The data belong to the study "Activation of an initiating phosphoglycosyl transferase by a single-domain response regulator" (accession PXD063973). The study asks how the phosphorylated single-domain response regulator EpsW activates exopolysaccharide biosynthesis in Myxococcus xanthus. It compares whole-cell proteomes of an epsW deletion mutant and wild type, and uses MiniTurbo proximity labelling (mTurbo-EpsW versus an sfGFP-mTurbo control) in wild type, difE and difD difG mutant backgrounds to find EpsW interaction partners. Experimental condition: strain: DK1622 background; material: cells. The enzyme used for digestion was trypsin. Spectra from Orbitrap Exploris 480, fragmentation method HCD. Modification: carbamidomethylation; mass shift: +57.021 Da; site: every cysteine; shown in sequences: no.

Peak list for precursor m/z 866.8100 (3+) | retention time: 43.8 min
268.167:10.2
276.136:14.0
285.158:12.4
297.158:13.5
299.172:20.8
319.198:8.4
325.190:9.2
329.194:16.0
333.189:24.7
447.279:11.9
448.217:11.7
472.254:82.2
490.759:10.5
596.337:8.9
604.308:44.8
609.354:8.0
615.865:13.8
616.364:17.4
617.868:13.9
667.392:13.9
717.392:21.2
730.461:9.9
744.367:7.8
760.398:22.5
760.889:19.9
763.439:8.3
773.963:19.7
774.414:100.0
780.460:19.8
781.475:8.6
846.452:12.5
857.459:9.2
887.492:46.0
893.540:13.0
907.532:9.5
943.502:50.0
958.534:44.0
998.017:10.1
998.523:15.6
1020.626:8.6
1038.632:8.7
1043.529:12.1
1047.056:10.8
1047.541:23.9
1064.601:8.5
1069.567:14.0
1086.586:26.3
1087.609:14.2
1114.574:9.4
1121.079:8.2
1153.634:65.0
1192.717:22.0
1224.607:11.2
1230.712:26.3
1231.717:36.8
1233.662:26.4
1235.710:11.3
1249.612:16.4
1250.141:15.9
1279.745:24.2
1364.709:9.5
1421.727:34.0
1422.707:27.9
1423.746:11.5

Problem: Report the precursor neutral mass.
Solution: Applying (m/z − 1.00728) × 3 yields 2597.408 Da.

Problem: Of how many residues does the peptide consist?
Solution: 26 residues long.

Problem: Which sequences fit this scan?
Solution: QVAPTVALLGNIGMFQAIGLGVDGTR
Confidence in the match: 99%

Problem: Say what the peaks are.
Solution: int(VAP) 268.167, int(LGN) 285.158, b_3 299.172, y_3 333.189, y_4 448.217, b_6 596.337, y_6 604.308, y_7 717.392, b_8-17 763.439, y_8 774.414, b_8 780.460, y_9 887.492, b_9 893.540, y_10 958.534, b_11 1064.601, y_11-17 1069.567, y_11 1086.586, y_12 1233.662, y_13 1364.709, y_14 1421.727

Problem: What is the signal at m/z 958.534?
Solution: That peak, m/z 958.534, is y_10: the last 10 residues (AIGLGVDGTR), charge 1+.

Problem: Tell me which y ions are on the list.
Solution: y3, y4, y6, y7, y8, y9, y10, y11, y12, y13 and y14.

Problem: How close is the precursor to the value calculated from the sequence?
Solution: The calculated m/z equals 866.8073; accordingly, the error equals +3.2 ppm.

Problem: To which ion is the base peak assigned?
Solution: The identity of the m/z 774.414 peak is y_8: the last 8 residues (GLGVDGTR), charge 1+.